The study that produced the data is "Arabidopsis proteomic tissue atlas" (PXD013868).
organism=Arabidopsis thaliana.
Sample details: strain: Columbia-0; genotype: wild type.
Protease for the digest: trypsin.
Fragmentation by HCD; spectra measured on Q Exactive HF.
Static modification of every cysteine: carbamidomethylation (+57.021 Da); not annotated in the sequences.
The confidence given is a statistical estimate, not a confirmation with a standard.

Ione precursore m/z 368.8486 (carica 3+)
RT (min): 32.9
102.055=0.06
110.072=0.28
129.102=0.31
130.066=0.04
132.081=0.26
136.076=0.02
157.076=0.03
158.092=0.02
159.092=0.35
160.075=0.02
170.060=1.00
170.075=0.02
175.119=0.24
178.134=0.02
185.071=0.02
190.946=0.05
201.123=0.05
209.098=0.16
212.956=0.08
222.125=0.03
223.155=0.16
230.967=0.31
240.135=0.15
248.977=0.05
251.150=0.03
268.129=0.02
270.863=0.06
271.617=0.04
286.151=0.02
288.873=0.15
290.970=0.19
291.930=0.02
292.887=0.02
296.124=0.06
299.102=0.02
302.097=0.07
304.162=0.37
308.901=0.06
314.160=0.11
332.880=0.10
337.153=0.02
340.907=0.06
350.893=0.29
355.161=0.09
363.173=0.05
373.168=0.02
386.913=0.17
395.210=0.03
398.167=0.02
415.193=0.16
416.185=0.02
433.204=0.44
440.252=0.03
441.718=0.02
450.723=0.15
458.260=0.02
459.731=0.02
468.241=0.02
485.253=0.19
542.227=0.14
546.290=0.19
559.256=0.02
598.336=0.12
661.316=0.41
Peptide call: WEKDIEER (prob. 0.99)
Formula: C48H73N13O17; Theoretical neutral mass: 1103.5247 Da; Explained intensity: 35%
Peak assignments: 433.204 is y3; 661.316 is y5; 304.162 is y2; 159.092 is imm. W; 175.119 is y1; 546.290 is y4; 415.193 is y3-H2O; 450.723 is y7-H2O²⁺; 542.227 is b4-NH3; 102.055 is imm. E; 363.173 is p-NH3³⁺; 271.617 is b4-NH3²⁺; 395.210 is y6²⁺; 158.092 is y1-NH3; 286.151 is y2-H2O; 459.731 is y7²⁺; 559.256 is b4